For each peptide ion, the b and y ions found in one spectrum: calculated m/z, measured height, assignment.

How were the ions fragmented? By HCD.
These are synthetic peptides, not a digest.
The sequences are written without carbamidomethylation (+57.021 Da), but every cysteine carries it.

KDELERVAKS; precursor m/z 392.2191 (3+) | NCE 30
106.0499	813 (y1),
234.1448	232 (y2),
244.1292	93 (b2),
280.6794	23 (y5(2+)),
305.1819	93 (y3),
373.1718	70 (b3),
386.2034	209 (b6(2+)),
401.7427	139 (y7(2+)),
435.7376	93 (b7(2+)),
466.2640	209 (y8(2+)),
471.2562	325 (b8(2+)),
523.7775	999 (y9(2+)),
535.3036	186 (b9(2+)),
560.3515	116 (y5),
689.3940	232 (y6),
802.4781	279 (y7),
941.5051	395 (b8)

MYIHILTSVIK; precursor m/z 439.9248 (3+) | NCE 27
147.1128	190 (y1),
260.1969	150 (y2),
273.1307	20 (b4(2+)),
295.1111	50 (b2),
329.6727	20 (b5(2+)),
359.2653	30 (y3),
387.2602	10 (y7(2+)),
446.2973	80 (y4),
455.7896	999 (y8(2+)),
512.3317	340 (y9(2+)),
545.2541	130 (b4),
547.3450	320 (y5),
593.8633	709 (y10(2+)),
658.3381	70 (b5),
660.4291	420 (y6),
771.4222	10 (b6),
773.5131	380 (y7),
910.5720	190 (y8)

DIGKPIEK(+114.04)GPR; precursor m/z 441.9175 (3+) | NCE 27
229.1183	100 (b2),
272.1717	30 (y2),
286.1692	20 (y4(2+)),
329.1932	130 (y3),
407.2325	10 (y6(2+)),
455.7589	839 (y7(2+)),
519.8063	120 (y8(2+)),
548.3171	999 (y9(2+)),
571.3311	100 (y4),
604.8591	20 (y10(2+)),
624.3715	10 (b6),
700.3737	100 (y5),
813.4577	40 (y6),
910.5105	390 (y7)

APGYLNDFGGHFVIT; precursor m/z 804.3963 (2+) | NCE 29
120.0655	50 (y1),
169.0972	100 (b2),
226.1186	140 (b3),
233.1496	100 (y2),
389.1819	110 (b4),
479.2864	30 (y4),
502.2660	90 (b5),
565.2567	999 (b11(2+)),
616.3453	50 (y5),
638.7909	789 (b12(2+)),
673.3668	30 (y6),
688.3251	539 (b13(2+)),
730.3882	40 (y7),
731.3359	100 (b7),
744.8671	170 (b14(2+)),
768.8777	90 (y14(2+)),
877.4567	50 (y8),
992.4836	120 (y9),
1106.5265	80 (y10),
1129.5061	100 (b11),
1219.6106	70 (y11),
1276.5746	30 (b12),
1375.6429	40 (b13)

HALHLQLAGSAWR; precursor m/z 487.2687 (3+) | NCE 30
175.1190	450 (y1),
209.1033	190 (b2),
230.1268	60 (b4(2+)),
286.6688	40 (b5(2+)),
322.1874	190 (b3),
350.6981	999 (b6(2+)),
361.1983	200 (y2),
407.2401	250 (b7(2+)),
442.7587	50 (b8(2+)),
459.2463	549 (b4),
519.2674	130 (y4),
572.3303	350 (b5),
576.2889	659 (y5),
643.3436	180 (b12(2+)),
647.3260	919 (y6),
700.3889	140 (b6),
760.4100	569 (y7),
888.4686	190 (y8)

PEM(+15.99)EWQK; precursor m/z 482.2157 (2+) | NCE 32
147.1128	779 (y1),
227.1026	999 (b2),
275.1714	320 (y2),
374.1380	330 (b3),
461.2507	280 (y3),
503.1806	410 (b4),
590.2933	210 (y4),
689.2599	180 (b5),
737.3287	579 (y5),
817.3185	40 (b6),
866.3713	569 (y6)

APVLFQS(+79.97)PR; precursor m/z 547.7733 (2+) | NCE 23
169.0972	400 (b2),
175.1190	30 (y1),
268.1656	589 (b3),
272.1717	779 (y2),
381.2496	420 (b4),
414.1942	20 (y6(2+)),
439.1701	170 (y3),
512.2548	899 (y8(2+)),
528.3181	180 (b5),
567.2286	180 (y4),
656.3766	110 (b6),
714.2971	999 (y5),
823.3750	50 (b7),
827.3811	819 (y6),
926.4495	480 (y7)

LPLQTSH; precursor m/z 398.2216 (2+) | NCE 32
156.0768	769 (y1),
211.1441	360 (b2),
243.1088	370 (y2),
341.6796	999 (y6(2+)),
344.1565	430 (y3),
472.2150	390 (y4),
585.2991	739 (y5),
682.3519	320 (y6)

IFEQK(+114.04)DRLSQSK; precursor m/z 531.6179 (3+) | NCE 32
147.1128	50 (y1),
234.1448	120 (y2),
261.1598	120 (b2),
359.7140	10 (y6(2+)),
362.2034	30 (y3),
390.2024	10 (b3),
417.2274	30 (y7(2+)),
449.2354	50 (y4),
538.2964	90 (y8(2+)),
562.3195	20 (y5),
602.3256	240 (y9(2+)),
666.8469	849 (y10(2+)),
718.4206	60 (y6),
740.3812	999 (y11(2+)),
833.4476	50 (y7),
1031.5269	10 (b7),
1075.5854	40 (y8),
1203.6440	20 (y9)

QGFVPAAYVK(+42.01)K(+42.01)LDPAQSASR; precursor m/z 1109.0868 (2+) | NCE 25
175.1190	50 (y1),
186.0873	60 (b2),
262.1510	70 (y2),
333.1557	559 (b3),
420.2201	140 (y4),
432.2242	410 (b4),
529.2769	10 (b5),
548.2787	60 (y5),
600.3140	60 (b6),
619.3158	30 (y6),
671.3511	120 (b7),
716.3686	999 (y7),
831.3955	480 (y8),
834.4145	90 (b8),
893.4783	799 (y16(2+)),
933.4828	110 (b9),
943.0125	100 (y17(2+)),
944.4796	290 (y9),
1103.5884	80 (b10),
1114.5851	310 (y10),
1273.6940	80 (b11),
1284.6907	340 (y11),
1383.7590	220 (y12),
1386.7780	80 (b12),
1501.8049	120 (b13),
1546.8224	190 (y13),
1617.8595	80 (y14),
1688.8966	10 (y15),
1785.9493	390 (y16)

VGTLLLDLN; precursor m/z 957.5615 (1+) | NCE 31
133.0608	194 (y1),
157.0972	60 (b2),
246.1448	403 (y2),
258.1448	969 (b3),
361.1718	104 (y3),
371.2289	999 (b4),
474.2558	149 (y4),
484.3130	999 (b5),
587.3399	104 (y5),
597.3970	253 (b6),
712.4240	611 (b7),
825.5081	45 (b8)

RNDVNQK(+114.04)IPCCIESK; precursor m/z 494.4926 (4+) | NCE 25
147.1128	130 (y1),
234.1448	170 (y2),
238.6394	20 (y4(2+)),
271.1513	60 (b2),
300.1484	50 (b5(2+)),
323.8335	40 (b7(3+)),
363.1874	170 (y3),
364.1777	50 (b6(2+)),
386.1783	999 (b3),
447.1964	959 (y7(2+)),
476.2715	300 (y4),
485.2467	889 (b4),
503.7384	230 (y8(2+)),
541.7887	150 (b8(2+)),
590.3151	120 (b9(2+)),
599.2896	260 (b5),
624.8074	240 (y9(2+)),
636.3021	370 (y5),
670.3304	50 (b10(2+)),
688.8367	130 (y10(2+)),
727.3482	250 (b6),
745.8582	90 (y11(2+)),
750.3458	70 (b11(2+)),
796.3328	150 (y6),
893.3856	959 (y7),
1006.4696	60 (y8)

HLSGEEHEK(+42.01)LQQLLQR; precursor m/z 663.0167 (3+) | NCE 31
175.1190	110 (y1),
251.1503	519 (b2),
303.1775	80 (y2),
338.1823	20 (b3),
395.6776	150 (b7(2+)),
416.2616	110 (y3),
460.1989	120 (b8(2+)),
524.2463	60 (b5),
529.3456	130 (y4),
545.2516	330 (b9(2+)),
601.7936	140 (b10(2+)),
653.2889	190 (b6),
657.4042	120 (y5),
665.8229	70 (b11(2+)),
667.8806	170 (y10(2+)),
729.8522	100 (b12(2+)),
732.4019	100 (y11(2+)),
785.4628	350 (y6),
790.3478	50 (b7),
825.4339	100 (y13(2+)),
868.9500	999 (y14(2+)),
898.5469	310 (y7),
919.3904	20 (b8),
925.4919	509 (y15(2+)),
1068.6523	280 (y8),
1089.4960	20 (b9),
1197.6949	250 (y9)